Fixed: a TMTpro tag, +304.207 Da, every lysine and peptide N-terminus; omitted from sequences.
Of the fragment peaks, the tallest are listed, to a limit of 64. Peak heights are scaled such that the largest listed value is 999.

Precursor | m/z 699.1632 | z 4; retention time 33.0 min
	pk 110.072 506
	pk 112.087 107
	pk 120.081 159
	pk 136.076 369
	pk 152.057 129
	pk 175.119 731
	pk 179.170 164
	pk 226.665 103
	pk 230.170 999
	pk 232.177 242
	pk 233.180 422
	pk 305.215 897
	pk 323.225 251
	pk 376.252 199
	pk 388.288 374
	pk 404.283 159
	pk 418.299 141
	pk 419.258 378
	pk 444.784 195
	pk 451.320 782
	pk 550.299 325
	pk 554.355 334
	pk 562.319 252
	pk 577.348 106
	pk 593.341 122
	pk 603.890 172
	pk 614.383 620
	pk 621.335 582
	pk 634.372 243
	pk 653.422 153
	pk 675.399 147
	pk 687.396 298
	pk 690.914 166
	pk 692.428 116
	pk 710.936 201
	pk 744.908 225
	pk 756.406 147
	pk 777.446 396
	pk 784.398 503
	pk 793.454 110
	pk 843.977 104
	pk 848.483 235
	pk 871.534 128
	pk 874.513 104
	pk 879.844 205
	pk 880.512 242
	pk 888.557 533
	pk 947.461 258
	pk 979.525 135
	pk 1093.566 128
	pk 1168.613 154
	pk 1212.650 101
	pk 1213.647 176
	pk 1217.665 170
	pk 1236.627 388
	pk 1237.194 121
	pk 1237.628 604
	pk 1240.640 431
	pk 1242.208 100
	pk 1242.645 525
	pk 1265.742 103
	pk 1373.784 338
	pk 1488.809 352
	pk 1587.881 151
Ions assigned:
* 112.087 = imm(R-NH3)
* 175.119 = y1
* 305.215 = whole tag
* 376.252 = b1
* 444.784 = y5 2+
* 554.355 = b5 2+
* 562.319 = b3
* 603.890 = b6 2+
* 653.422 = b7 2+
* 675.399 = b4
* 687.396 = y11 2+
* 710.936 = b8 2+
* 744.908 = y12 2+
* 843.977 = y14 2+
* 871.534 = y5-NH3
* 880.512 = b13-H2O 2+
* 888.557 = y5
* 1373.784 = y11
* 1488.809 = y12
* 1587.881 = y13
Proposed sequence: AGELKVVN(deam)GAAASQPPSKR
Conf.: 99%
Mods: deamidation on N8 | Elemental formula: C104[13C]21H212N28[15N]6O36 | Calculated mass: 2792.6330 Da | Precursor error: -3.3 ppm | Matched intensity: 31% | Backbone bonds with an ion: 9 of 18 | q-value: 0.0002 | From protein: Splicing factor 3B subunit 1 (SF3B1, O75533) | Taxon: Homo sapiens | Precursor neutral mass: 2792.624 Da

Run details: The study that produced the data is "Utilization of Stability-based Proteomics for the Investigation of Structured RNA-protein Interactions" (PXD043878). The origin of the sample is Homo sapiens. Experimental condition: strain: LNCaP; material: nuclear lysate. Digestion was done with trypsin. The instrument in this experiment was Orbitrap Exploris 480; ions were fragmented by HCD.